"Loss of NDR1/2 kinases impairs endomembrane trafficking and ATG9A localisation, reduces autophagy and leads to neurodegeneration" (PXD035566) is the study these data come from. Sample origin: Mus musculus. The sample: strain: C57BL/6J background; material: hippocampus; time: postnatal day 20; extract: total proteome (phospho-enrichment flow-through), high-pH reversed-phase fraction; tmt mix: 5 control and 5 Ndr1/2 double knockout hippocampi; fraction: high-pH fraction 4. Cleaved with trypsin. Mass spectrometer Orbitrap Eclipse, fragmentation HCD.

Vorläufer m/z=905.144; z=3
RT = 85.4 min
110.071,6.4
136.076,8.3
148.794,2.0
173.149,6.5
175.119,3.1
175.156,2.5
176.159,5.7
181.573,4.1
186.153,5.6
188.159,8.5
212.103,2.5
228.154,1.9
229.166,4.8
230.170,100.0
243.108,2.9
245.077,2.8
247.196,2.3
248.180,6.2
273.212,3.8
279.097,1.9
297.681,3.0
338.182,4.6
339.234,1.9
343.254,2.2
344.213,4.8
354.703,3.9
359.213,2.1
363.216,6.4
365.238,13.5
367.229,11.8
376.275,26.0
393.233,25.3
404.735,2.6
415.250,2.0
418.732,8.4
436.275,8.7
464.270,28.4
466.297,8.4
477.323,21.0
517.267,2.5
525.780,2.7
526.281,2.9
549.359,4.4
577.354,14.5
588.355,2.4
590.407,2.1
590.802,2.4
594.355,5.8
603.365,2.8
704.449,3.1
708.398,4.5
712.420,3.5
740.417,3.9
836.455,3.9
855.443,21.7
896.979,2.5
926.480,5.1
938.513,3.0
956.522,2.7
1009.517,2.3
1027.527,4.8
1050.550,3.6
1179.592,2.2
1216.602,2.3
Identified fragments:
376.275	y1
477.323	y2
590.407	y3
704.449	y4
367.229	b1
466.297	b2
594.355	b3
297.681	b3 2+
708.398	b4
354.703	b4 2+
836.455	b5
418.732	b5 2+
1050.550	b7
525.780	b7 2+
1179.592	b8
344.213	y4-NH3 2+
517.267	b7-NH3 2+
339.234	a1
110.071	immonium H
230.170	tag ion
526.281	b7 2+ isotope
Ranking: {"(tmt)-HVQNQVDEVIDVM(ox)QENITK(tmt)": "very high"}
PTMs: a TMT 6/10/11-plex tag on the N-terminus, oxidation on M13 and a TMT 6/10/11-plex tag on K19 | Monoisotopic mass: 2712.4158 Da | Intensity explained: 48% | Cleavages seen: 11 of 18 | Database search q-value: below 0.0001 | Taxon: Mus musculus | Observed mass: 2712.410 Da | Residues the ladder does not order: V6-D7, V9-E15